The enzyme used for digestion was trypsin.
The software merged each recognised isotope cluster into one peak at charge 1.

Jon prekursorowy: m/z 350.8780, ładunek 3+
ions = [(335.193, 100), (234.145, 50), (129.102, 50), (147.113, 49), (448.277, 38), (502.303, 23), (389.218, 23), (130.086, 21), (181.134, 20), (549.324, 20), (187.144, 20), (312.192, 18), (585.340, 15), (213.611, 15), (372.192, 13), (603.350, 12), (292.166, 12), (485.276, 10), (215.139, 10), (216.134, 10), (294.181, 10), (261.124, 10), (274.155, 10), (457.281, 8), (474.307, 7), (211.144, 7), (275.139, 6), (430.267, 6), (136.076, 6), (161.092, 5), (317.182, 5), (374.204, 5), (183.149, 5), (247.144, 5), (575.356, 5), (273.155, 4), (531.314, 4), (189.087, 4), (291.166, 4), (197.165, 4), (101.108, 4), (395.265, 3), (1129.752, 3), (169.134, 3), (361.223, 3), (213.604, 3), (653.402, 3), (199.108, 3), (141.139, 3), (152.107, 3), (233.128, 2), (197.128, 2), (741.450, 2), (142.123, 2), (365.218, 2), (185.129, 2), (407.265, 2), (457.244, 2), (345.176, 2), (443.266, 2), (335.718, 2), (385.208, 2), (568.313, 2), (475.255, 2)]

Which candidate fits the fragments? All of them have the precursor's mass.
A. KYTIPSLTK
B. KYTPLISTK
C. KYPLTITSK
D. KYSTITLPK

C, i.e. KYPLTITSK. The matched b and y ions number 4 for A, 5 for B, 9 for C and 2 for D.

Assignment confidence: firm
Ions assigned: a(1) = 101.108; y(1)-H2O = 129.102; y(1)-NH3 = 130.086; immonium Y = 136.076; y(1) = 147.113; internal-TS-CO = 161.092; internal-PL-CO = 183.149; internal-LT-CO = 187.144; internal-TS = 189.087; internal-LT-H2O = 197.128; internal-PL = 211.144; internal-LT = 215.139; y(2)-H2O = 216.134; internal-YP-CO = 233.128; y(2) = 234.145; internal-YP = 261.124; b(2)-H2O = 274.155; b(2)-NH3 = 275.139; b(2) = 292.166; internal-PLT-H2O = 294.181; internal-PLT = 312.192; y(3)-H2O = 317.182; y(3) = 335.193; a(3) = 361.223; b(3)-NH3 = 372.192; b(3) = 389.218; y(4)-H2O = 430.267; y(4) = 448.277; a(4) = 474.307; internal-YPLT = 475.255; b(4)-NH3 = 485.276; b(4) = 502.303; y(5)-H2O = 531.314; y(5) = 549.324; a(5) = 575.356; b(5)-H2O = 585.340; b(5) = 603.350; y(7)-H2O = 741.450